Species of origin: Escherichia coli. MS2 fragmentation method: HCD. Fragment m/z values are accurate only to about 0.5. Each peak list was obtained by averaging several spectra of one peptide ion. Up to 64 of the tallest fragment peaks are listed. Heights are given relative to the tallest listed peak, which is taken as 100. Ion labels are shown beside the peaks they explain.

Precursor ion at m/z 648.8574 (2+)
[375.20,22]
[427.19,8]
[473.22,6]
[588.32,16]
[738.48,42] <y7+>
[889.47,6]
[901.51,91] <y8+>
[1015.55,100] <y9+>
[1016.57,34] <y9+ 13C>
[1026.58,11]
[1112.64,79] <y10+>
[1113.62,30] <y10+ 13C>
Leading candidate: AIPNYNVMGL[Label:13C(6)]AK (90%)
Modified residues: a heavy SILAC label on L10
Matched intensity: 84%
Bond coverage: 4 of 11
Protein match: Enoyl-[acyl-carrier-protein] reductase [NADH] FabI (fabI, P0AEK4)
Organism: Escherichia coli